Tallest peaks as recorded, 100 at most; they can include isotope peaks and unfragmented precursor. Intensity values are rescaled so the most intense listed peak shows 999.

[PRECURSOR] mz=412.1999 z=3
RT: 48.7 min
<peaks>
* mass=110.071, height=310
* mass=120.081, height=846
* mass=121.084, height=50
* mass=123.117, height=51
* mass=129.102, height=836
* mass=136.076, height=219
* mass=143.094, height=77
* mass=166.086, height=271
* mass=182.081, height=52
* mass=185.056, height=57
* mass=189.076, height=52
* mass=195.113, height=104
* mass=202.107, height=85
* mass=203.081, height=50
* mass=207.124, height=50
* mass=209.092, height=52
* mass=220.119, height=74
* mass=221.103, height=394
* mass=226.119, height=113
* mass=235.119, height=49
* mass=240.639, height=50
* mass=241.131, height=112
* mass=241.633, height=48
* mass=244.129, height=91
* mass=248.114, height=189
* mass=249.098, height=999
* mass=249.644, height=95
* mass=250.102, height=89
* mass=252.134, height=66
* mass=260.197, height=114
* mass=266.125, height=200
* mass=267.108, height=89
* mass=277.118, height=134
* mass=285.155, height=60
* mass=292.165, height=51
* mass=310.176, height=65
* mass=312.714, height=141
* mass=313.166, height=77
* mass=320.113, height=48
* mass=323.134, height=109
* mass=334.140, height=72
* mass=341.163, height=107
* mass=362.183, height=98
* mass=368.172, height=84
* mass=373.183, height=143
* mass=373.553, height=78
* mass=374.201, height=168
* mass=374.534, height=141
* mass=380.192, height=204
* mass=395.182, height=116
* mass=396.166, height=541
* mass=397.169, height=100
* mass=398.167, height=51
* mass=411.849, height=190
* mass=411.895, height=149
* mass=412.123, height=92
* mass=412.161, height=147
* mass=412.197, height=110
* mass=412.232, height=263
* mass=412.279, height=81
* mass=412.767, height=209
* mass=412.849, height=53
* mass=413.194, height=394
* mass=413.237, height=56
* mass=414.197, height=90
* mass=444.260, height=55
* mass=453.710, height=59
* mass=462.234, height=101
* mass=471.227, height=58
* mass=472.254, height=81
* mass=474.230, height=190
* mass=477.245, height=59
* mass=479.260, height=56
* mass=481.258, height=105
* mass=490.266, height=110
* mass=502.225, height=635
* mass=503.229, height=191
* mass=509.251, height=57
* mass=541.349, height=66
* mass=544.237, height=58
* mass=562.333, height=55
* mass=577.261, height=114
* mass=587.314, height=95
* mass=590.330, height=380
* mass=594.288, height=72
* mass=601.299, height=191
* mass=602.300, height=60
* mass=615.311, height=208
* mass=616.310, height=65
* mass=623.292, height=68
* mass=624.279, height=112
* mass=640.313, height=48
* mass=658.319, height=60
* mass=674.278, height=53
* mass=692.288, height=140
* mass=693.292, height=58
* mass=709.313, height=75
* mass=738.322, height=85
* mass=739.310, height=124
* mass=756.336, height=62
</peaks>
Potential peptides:
1) QHFLDDKGQF [near certain]
Calculated mass: 1233.5778 Da
Backbone bonds with an ion: 6 of 9
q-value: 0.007
Observed mass: 1233.578 Da
Stretches of unproven order: Q1-H2, F3-L4, K7-G8
Interpreted peaks: {"166.086": "y1", "479.260": "y4", "594.288": "y5", "709.313": "y6", "266.125": "b2", "756.336": "b6", "471.227": "b8++", "277.118": "y2-NH3", "334.140": "y3-NH3", "462.234": "y4-NH3", "577.261": "y5-NH3", "692.288": "y6-NH3", "248.114": "b2-H2O", "249.098": "b2-NH3", "395.182": "b3-H2O", "396.166": "b3-NH3", "509.251": "b4-NH3", "623.292": "b5-H2O", "624.279": "b5-NH3", "738.322": "b6-H2O", "739.310": "b6-NH3", "412.197": "parent+++", "110.071": "immonium H", "120.081": "immonium F", "121.084": "immonium F 13C", "250.102": "b2-NH3 13C", "397.169": "b3-NH3 13C", "693.292": "y6-NH3 13C"}

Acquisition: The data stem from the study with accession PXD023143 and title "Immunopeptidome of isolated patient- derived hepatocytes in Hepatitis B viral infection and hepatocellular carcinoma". The sample originates from Homo sapiens. Recorded for this sample: extract: HLA-I bound peptides (immunoprecipitation). Digestion protocol: none (no protease). Mass spectrometer: Orbitrap Fusion Lumos. Fragmentation method: HCD.